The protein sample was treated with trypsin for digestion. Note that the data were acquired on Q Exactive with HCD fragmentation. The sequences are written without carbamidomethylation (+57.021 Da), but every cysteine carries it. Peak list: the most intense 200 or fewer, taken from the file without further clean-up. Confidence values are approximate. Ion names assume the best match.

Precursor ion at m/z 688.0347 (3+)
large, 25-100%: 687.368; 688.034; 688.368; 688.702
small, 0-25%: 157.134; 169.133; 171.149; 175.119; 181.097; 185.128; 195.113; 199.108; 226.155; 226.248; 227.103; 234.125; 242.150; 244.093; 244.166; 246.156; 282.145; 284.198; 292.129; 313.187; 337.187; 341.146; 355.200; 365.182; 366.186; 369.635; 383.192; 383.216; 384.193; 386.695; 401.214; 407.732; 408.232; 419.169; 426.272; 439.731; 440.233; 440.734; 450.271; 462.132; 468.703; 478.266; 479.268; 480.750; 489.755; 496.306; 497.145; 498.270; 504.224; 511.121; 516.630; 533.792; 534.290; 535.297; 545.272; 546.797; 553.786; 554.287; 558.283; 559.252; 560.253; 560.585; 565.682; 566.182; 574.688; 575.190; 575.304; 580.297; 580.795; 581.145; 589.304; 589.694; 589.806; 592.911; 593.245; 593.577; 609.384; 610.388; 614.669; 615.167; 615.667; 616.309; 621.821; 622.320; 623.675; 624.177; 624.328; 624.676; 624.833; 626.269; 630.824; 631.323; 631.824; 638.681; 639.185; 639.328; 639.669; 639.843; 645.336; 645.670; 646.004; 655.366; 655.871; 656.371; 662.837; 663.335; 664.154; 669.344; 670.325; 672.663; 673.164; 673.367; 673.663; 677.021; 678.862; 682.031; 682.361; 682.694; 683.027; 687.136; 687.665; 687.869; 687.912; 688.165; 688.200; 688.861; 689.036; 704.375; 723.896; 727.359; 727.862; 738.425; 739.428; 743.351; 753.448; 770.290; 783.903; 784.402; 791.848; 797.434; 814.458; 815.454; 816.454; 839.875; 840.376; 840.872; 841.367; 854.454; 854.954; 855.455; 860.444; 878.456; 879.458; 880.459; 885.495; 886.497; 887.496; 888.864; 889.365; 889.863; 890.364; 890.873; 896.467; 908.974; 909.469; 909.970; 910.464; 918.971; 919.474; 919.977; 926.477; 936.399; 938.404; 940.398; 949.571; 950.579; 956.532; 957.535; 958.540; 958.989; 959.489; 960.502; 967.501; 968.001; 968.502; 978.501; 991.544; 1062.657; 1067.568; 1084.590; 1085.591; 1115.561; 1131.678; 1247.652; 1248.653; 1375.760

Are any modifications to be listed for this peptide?
No modifications to list.

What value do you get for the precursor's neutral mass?
Subtract 1.00728 from the m/z and multiply the result by 3: 2061.082 Da.

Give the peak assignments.
175.119,y1
246.156,y2
383.216,y3
609.384,y5
738.425,y6
885.495,y7
956.532,y8
1084.590,y9
1247.652,y10
624.328,y10(2+)
1375.760,y11
723.896,y12(2+)
797.434,y13(2+)
854.454,y14(2+)
918.971,y15(2+)
967.501,y16(2+)
645.336,y16(3+)
226.155,b2
355.200,b3
616.309,b5
978.501,b8
489.755,b8(2+)
553.786,b9(2+)
589.304,b10(2+)
662.837,b11(2+)
727.359,b12(2+)
783.903,b13(2+)
908.974,b15(2+)
1067.568,y9-NH3
533.792,y9-H2O(2+)
534.290,y9-NH3(2+)
958.989,y16-NH3(2+)
337.187,b3-H2O
670.325,b6-NH3
480.750,b8-H2O(2+)
545.272,b9-NH3(2+)
580.297,b10-H2O(2+)
580.795,b10-NH3(2+)
682.031,p-H2O(3+)
682.361,p-NH3(3+)
688.034,p(3+)
341.146,internal PEN
559.252,internal PENFA
554.287,b9(2+) iso1
589.806,b10(2+) iso1
610.388,y5 iso1
624.833,y10(2+) iso1
645.670,y16(3+) iso1
646.004,y16(3+) iso2
663.335,b11(2+) iso1
682.694,p-NH3(3+) iso1
683.027,p-NH3(3+) iso2
688.368,p(3+) iso1
688.702,p(3+) iso2
689.036,p(3+) iso3
727.862,b12(2+) iso1
739.428,y6 iso1
784.402,b13(2+) iso1
854.954,y14(2+) iso1
855.455,y14(2+) iso2
886.497,y7 iso1
887.496,y7 iso2
909.469,b15(2+) iso1
909.970,b15(2+) iso2
910.464,b15(2+) iso3
919.474,y15(2+) iso1
919.977,y15(2+) iso2
957.535,y8 iso1
958.540,y8 iso2
959.489,y16-NH3(2+) iso1
968.001,y16(2+) iso1
968.502,y16(2+) iso2
1085.591,y9 iso1
1248.653,y10 iso1

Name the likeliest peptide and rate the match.
KPENFAKYQAFELIHAR [confident]